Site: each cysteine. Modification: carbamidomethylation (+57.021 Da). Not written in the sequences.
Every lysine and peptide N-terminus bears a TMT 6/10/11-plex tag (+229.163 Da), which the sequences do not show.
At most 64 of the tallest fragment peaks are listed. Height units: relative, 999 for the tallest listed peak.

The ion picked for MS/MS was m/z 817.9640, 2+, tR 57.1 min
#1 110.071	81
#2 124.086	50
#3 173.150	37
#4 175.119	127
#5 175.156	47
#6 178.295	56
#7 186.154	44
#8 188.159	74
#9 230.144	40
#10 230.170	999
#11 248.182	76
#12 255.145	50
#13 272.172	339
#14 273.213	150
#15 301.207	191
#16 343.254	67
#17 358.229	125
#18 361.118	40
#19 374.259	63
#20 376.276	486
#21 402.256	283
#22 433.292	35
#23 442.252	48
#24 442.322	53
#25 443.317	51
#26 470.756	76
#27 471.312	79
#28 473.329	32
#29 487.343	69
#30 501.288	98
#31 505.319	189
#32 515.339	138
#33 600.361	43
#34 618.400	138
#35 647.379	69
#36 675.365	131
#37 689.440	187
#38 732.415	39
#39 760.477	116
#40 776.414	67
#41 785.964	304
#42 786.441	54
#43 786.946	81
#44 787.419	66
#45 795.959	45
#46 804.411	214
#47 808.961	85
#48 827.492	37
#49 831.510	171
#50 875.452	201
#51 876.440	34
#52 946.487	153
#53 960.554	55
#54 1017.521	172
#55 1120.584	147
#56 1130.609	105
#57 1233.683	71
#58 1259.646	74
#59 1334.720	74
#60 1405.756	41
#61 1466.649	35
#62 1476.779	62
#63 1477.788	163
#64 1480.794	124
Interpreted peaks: y1 +K = 376.276 | y2 +E = 505.319 | y3 +L = 618.400 | y4 +A = 689.440 | y5 +A = 760.477 | y6 +A = 831.510 | y7 +E = 960.554 | y8 +C = 1120.584 | y9 +I = 1233.683 | y10 +T = 1334.720 | b1 +A = 301.207 | b2 +T = 402.256 | b3 +I = 515.339 | b4 +C = 675.365 | b5 +E = 804.411 | b6 +A = 875.452 | b7 +A = 946.487 | b8 +A = 1017.521 | b9 +L = 1130.609 | b10 +E = 1259.646 | a1 = 273.213 | a2 = 374.259 | a3 = 487.343 | a4 = 647.379 | a5 = 776.414 | precursor-H2O(2+) = 808.961 | internal-CEA = 361.118 | tag ion = 230.170
Possible identities:
1. ATICEAAALEK	almost certain, 99%
Modifications: only the fixed ones
Calculated monoisotopic mass: 1633.9115 Da
Precursor mass error: +1.2 ppm
Share of listed intensity explained: 63%
Cleavages seen: 10 of 10
Source protein: Palmitoyltransferase ZDHHC18 (Zdhhc18, Q5Y5T2)
Protein positions: 145-155
Order not fixed by the main ion series: none

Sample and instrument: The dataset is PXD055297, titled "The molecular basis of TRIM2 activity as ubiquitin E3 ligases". The study's record names Homo sapiens and Mus musculus. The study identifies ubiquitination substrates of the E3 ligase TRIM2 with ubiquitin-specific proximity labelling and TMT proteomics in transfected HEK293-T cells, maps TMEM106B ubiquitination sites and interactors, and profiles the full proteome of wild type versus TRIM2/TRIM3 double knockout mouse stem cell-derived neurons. Sample conditions: method: TMT isobaric labelling, high pH reversed-phase fractionation, nanoLC-MS/MS DDA; fraction: fraction 11. Protease for the digest: trypsin. Spectra were acquired by HCD fragmentation.